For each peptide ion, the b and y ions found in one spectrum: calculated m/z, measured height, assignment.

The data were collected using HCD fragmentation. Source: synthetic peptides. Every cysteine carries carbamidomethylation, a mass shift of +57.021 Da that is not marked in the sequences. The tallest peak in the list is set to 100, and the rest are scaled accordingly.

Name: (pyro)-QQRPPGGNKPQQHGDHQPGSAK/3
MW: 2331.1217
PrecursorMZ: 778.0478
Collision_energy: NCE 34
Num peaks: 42
147.113 8 y1
218.150 8 y2
240.098 2 b2
247.130 1 b4^2
305.182 8 y3
362.203 7 y4
396.199 32 b3
459.256 99 y5
493.252 2 b4
517.244 9 y10^2
522.273 5 b10^2
581.273 2 y11^2
586.302 2 b11^2
587.315 4 y6
645.303 1 y12^2
647.326 3 b6
650.331 6 b12^2
693.829 29 y13^2
704.347 5 b7
718.861 24 b13^2
724.374 17 y7
747.371 7 b14^2
757.877 2 y14^2
804.885 50 b15^2
818.390 16 b8
839.401 4 y8
873.414 41 b16^2
896.422 18 y9
937.444 100 b17^2
946.485 42 b9
968.972 15 y19^2
1014.481 6 b19^2
1033.481 16 y10
1057.997 5 b20^2
1093.515 5 b21^2
1161.540 4 y11
1171.597 6 b11
1289.598 2 y12
1299.655 6 b12
1386.651 6 y13
1436.714 3 b13
1608.763 3 b15

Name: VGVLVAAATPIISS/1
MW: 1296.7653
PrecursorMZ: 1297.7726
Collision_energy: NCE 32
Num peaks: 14
157.097 4 b2
193.082 3 y2
256.166 52 b3
306.166 12 y3
369.250 100 b4
468.318 32 b5
516.303 46 y5
539.355 36 b6
610.392 40 b7
617.350 13 y6
681.429 22 b8
782.477 11 b9
879.530 4 b10
992.614 2 b11

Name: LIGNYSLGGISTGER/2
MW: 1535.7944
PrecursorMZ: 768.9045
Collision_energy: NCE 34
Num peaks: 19
175.119 16 y1
227.175 23 b2
284.197 7 b3
304.162 1 y2
361.183 6 y3
398.240 6 b4
462.231 8 y4
549.263 25 y5
561.303 5 b5
648.335 2 b6
662.347 6 y6
719.368 22 y7
776.390 100 y8
889.474 44 y9
976.506 80 y10
1139.569 27 y11
1253.612 8 y12
1310.634 61 y13
1423.718 2 y14

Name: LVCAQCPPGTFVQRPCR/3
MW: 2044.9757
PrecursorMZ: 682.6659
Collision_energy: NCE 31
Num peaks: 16
175.119 2 y1
213.160 11 b2
373.190 12 b3
432.202 4 y3
444.228 3 b4
560.788 2 y9^2
572.286 2 b5
609.314 15 y10^2
657.840 100 y11^2
732.317 1 b6
737.856 56 y12^2
801.885 32 y13^2
837.404 42 y14^2
917.419 54 y15^2
966.953 3 y16^2
1314.674 1 y11

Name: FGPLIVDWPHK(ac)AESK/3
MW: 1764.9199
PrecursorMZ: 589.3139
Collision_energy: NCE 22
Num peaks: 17
205.097 15 b2
234.145 8 y2
302.150 8 b3
415.234 12 b4
419.725 8 y7^2
512.764 31 y8^2
528.318 23 b5
570.278 19 y9^2
619.812 100 y10^2
676.354 92 y11^2
732.896 35 y12^2
742.413 4 b7
766.898 8 b13^2
781.422 62 y13^2
809.933 54 y14^2
810.414 27 b14^2
838.442 8 y7